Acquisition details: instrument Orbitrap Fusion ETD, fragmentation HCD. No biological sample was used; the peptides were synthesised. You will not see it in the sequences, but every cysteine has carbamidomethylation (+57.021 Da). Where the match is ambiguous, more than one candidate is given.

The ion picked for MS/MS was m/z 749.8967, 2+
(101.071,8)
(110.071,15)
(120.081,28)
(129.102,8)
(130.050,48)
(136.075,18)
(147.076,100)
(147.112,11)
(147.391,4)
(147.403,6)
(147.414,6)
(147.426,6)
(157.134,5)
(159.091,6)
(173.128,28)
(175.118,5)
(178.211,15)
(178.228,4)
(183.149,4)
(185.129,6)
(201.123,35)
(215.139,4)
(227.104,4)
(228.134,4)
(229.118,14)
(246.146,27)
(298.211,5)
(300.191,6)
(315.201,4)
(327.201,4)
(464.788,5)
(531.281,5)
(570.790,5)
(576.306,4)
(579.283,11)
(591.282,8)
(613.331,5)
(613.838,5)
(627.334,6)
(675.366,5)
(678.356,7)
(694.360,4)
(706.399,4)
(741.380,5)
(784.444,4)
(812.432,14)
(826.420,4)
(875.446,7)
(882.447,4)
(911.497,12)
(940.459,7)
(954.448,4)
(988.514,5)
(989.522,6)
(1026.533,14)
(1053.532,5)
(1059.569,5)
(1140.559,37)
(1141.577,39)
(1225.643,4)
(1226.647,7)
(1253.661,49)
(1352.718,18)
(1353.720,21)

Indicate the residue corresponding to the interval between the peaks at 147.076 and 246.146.
The spacing of 99.070 matches valine (V), whose residue mass is 99.068.

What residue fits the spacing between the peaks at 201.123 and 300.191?
Gap of 99.068 observed, consistent with residue mass 99.068 for valine (V).

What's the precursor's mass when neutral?
Taking the proton mass 1.00728 off the m/z and then multiplying by 2 gives 1497.779 Da.

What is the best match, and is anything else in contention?
SLVEFVHVDNLVQ
Probability correct: 0.99

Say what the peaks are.
101.071 (Imm-Q), 110.071 (Imm-H), 120.081 (Imm-F), 130.050 (y1-NH3+), 147.076 (y1+), 173.128 (a2+), 201.123 (b2+), 228.134 (y2-H2O+), 229.118 (y2-NH3+), 246.146 (y2+), 300.191 (b3+), 327.201 (internal NLV), 570.790 (b10++), 576.306 (b5+), 627.334 (b11++), 675.366 (b6+), 706.399 (y12++), 741.380 (precursor-NH3++), 784.444 (a7+), 812.432 (b7+), 911.497 (b8+), 1026.533 (b9+), 1053.532 (y9-NH3+), 1140.559 (b10+), 1141.577 (b10+ iso1), 1253.661 (b11+), 1352.718 (b12+), 1353.720 (b12+ iso1)